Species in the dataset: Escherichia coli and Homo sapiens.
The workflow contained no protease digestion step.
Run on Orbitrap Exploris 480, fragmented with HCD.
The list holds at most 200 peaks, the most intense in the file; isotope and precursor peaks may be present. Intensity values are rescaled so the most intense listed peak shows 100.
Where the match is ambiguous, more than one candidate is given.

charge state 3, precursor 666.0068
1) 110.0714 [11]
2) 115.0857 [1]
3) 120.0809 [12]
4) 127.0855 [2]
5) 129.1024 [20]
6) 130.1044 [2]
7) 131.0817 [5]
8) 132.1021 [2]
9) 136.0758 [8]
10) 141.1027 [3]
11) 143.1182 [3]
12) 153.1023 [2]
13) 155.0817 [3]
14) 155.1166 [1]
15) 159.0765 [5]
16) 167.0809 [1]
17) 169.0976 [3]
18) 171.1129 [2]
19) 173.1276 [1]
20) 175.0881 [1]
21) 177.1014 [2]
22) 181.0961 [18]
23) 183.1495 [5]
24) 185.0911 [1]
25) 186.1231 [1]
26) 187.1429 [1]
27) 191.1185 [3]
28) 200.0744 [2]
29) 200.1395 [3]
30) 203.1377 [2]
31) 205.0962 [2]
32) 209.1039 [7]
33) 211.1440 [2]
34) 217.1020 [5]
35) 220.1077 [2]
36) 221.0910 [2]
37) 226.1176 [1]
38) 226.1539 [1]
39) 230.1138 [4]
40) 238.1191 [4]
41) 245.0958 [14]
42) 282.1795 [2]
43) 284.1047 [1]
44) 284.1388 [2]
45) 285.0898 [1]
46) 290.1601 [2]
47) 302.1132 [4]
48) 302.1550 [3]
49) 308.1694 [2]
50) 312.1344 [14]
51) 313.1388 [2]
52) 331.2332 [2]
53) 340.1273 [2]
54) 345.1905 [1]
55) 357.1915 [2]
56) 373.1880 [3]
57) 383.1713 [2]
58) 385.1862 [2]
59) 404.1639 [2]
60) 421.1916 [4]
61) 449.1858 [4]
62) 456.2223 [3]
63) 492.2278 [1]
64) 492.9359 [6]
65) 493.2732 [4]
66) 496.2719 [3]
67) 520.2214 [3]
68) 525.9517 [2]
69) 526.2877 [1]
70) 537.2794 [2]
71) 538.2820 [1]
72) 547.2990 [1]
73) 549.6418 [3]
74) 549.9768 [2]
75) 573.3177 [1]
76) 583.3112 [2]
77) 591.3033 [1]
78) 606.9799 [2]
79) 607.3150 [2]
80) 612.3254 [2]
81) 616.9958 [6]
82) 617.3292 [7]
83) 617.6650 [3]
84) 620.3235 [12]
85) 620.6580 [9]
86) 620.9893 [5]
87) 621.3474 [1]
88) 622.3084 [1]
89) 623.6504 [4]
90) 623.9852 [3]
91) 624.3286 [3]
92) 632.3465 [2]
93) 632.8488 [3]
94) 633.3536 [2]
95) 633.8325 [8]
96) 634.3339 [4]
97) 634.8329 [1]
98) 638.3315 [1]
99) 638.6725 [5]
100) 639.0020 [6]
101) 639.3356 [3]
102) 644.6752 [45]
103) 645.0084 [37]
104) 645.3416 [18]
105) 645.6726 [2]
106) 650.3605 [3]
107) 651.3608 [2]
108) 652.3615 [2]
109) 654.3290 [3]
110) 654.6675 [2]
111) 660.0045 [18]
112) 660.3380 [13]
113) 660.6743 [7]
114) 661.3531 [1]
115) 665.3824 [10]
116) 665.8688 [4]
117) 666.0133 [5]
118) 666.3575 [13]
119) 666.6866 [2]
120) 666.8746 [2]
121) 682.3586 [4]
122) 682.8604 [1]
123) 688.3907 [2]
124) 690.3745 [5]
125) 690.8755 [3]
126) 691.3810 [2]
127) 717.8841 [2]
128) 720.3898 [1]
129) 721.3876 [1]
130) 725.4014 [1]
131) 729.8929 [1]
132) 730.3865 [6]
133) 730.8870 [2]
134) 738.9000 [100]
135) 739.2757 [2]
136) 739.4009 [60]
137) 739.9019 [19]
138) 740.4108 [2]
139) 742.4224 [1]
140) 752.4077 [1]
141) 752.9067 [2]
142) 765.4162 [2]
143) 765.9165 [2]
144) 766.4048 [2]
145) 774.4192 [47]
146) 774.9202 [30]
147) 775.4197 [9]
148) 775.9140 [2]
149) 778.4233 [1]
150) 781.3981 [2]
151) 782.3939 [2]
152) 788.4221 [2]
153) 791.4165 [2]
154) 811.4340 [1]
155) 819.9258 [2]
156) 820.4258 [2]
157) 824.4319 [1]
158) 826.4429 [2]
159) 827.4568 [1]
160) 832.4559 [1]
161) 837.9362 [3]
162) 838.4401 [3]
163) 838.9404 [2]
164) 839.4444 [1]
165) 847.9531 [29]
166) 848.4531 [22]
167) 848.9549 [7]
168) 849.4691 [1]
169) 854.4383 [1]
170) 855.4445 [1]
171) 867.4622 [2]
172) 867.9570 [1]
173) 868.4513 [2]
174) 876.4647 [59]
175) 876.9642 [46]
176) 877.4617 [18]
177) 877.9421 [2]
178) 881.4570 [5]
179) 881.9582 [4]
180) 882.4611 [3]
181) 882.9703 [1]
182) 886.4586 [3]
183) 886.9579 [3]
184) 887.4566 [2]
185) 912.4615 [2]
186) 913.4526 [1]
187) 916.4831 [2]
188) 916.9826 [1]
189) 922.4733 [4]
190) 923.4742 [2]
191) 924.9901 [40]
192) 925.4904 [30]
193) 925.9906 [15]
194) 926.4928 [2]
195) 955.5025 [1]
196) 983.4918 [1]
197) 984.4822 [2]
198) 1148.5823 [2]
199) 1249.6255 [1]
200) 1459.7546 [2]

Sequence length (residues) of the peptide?
A total of 18 residues.

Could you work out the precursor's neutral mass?
1994.999 Da, calculated as (m/z − 1.00728) × 3.

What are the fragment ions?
{"132.10": "y1", "203.14": "y2", "650.36": "y5", "778.42": "y6", "922.47": "y8", "583.31": "y10++", "633.83": "y11++", "690.37": "y12++", "738.90": "y13++", "774.42": "y14++", "847.95": "y15++", "876.46": "y16++", "924.99": "y17++", "617.00": "y17+++", "245.10": "b2", "449.19": "b4", "520.22": "b5", "1148.58": "y10-NH3", "1249.63": "y11-NH3", "1459.75": "y13-NH3", "729.89": "y13-H2O++", "730.39": "y13-NH3++", "765.42": "y14-H2O++", "867.46": "y16-H2O++", "916.48": "y17-NH3++", "181.10": "b2-CH4SO", "238.12": "b3-CH4SO", "284.10": "b3-H2O", "385.19": "b4-CH4SO", "456.22": "b5-CH4SO", "666.36": "b7-CH4SO", "854.44": "b9-CH4SO", "217.10": "a2", "421.19": "a4", "492.23": "a5", "644.68": "precursor-CH4SO+++", "660.00": "precursor-H2O+++", "127.09": "int(PG-CO)", "141.10": "int(AP-CO)", "155.08": "int(PG)", "169.10": "int(AP)", "177.10": "int(GF-CO)", "183.15": "int(PL-CO)", "205.10": "int(GF)", "211.14": "int(PL)", "282.18": "int(APL)", "345.19": "int(TSR)", "373.19": "int(PGFA)", "120.08": "imm(F)", "136.08": "imm(Y)", "617.33": "y17+++ iso1", "617.67": "y17+++ iso2", "634.33": "y11++ iso1", "634.83": "y11++ iso2", "645.01": "precursor-CH4SO+++ iso1", "645.34": "precursor-CH4SO+++ iso2", "645.67": "precursor-CH4SO+++ iso3", "651.36": "y5 iso1", "660.34": "precursor-H2O+++ iso1", "660.67": "precursor-H2O+++ iso2", "690.88": "y12++ iso1", "691.38": "y12++ iso2", "730.89": "y13-NH3++ iso1", "739.40": "y13++ iso1", "739.90": "y13++ iso2", "765.92": "y14-H2O++ iso1", "774.92": "y14++ iso1", "775.42": "y14++ iso2", "848.45": "y15++ iso1", "848.95": "y15++ iso2", "855.44": "b9-CH4SO iso1", "867.96": "y16-H2O++ iso1", "868.45": "y16-H2O++ iso2", "876.96": "y16++ iso1", "877.46": "y16++ iso2", "916.98": "y17-NH3++ iso1", "923.47": "y8 iso1", "925.49": "y17++ iso1", "925.99": "y17++ iso2", "926.49": "y17++ iso3"}

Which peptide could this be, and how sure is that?
M[Oxidation]PGFAPLTSRGSQQYRAL
Assignment confidence: 99%